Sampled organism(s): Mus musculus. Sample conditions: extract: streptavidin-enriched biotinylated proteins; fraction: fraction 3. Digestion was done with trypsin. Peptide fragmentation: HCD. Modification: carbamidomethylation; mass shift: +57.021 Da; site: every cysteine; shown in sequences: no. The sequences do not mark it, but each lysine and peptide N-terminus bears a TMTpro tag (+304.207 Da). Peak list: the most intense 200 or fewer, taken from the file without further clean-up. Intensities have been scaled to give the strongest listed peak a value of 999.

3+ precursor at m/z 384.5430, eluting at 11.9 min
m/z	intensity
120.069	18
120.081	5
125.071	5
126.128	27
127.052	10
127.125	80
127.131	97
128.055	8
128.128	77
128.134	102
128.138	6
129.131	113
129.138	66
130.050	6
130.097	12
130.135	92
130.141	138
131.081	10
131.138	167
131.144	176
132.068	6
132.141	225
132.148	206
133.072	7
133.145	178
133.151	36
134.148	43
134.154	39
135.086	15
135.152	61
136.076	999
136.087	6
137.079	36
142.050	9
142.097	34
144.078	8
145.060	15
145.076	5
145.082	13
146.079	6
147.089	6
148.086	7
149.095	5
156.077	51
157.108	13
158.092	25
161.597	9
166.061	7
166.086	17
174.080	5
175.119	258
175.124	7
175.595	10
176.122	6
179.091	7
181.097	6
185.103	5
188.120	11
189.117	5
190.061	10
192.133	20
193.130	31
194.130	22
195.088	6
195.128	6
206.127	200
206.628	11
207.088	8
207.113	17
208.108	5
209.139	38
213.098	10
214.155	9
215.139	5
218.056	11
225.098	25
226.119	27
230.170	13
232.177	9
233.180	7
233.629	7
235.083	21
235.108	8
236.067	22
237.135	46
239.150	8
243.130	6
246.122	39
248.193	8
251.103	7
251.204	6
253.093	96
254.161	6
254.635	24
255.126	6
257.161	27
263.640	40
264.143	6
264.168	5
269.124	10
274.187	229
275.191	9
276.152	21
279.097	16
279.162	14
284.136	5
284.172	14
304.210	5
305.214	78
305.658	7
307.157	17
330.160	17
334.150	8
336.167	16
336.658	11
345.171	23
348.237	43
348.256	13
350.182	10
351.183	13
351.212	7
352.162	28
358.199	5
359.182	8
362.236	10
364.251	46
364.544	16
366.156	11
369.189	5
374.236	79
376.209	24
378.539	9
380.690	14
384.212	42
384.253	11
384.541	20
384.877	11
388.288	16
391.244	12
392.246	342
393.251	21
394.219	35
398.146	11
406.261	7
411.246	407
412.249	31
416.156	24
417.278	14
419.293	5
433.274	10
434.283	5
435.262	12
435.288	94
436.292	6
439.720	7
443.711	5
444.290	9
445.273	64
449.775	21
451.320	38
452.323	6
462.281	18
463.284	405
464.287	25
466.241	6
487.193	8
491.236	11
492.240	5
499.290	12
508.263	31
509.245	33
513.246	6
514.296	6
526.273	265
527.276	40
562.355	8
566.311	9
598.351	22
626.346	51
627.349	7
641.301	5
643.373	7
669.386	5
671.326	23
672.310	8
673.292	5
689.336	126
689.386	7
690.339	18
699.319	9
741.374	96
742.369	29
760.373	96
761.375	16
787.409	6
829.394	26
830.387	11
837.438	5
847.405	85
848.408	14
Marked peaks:
ion	m/z
y1 +R	175.119
y2 +V	274.187
y3 +H	411.246
y3++	206.127
y4 +D	526.273
y4++	263.640
y5 +Y	689.336
y5++	345.171
y6 +A	760.373
y6++	380.690
b1 +S	392.246
b2 +A	463.284
b3 +Y	626.346
b4 +D	741.374
b5++ +H	439.720
y1-H2O	157.108
y1-NH3	158.092
y2-NH3	257.161
y3-NH3	394.219
y4-H2O	508.263
y4-NH3	509.245
y4-H2O++	254.635
y4-NH3++	255.126
y5-H2O	671.326
y5-NH3	672.310
y5-H2O++	336.167
y5-NH3++	336.658
b2-H2O	445.273
a1	364.251
a2	435.288
a3	598.351
precursor-H2O+++	378.539
precursor+++	384.541
internal AY-CO	207.113
internal HV-CO	209.139
internal DH-CO	225.098
internal AY	235.108
internal HV	237.135
internal YD-CO	251.103
internal DH	253.093
internal YD	279.097
internal DHV	352.162
internal YDH	416.156
internal AYDH	487.193
immonium Y	136.076
whole tag	305.214
reporter ion	126.128
reporter ion	127.125
reporter ion	127.131
reporter ion	128.128
reporter ion	128.134
reporter ion	128.138
reporter ion	129.131
reporter ion	129.138
reporter ion	130.135
reporter ion	130.141
reporter ion	131.138
reporter ion	131.144
reporter ion	132.141
reporter ion	132.148
reporter ion	133.145
reporter ion	133.151
reporter ion	134.148
reporter ion	134.154
reporter ion	135.152
immonium Y 13C	137.079
y1 13C	176.122
y3++ 13C	206.628
y4++ 13C	264.143
y2 13C	275.191
precursor+++ 13C	384.877
b1 13C	393.251
y3 13C	412.249
a2 13C	436.292
b2 13C	464.287
y4 13C	527.276
b3 13C	627.349
y5 13C	690.339
y6 13C	761.375
Possible identities:
#1 SAYDHVR, almost certain, 99%
Elemental formula: C44[13C]7H79N13[15N]2O15; Precursor error: +1.4 ppm; Cleavages seen: 6 of 6; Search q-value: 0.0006; Species: Mus musculus; Termini: one end was not made by the enzyme; Residues the ladder does not order: none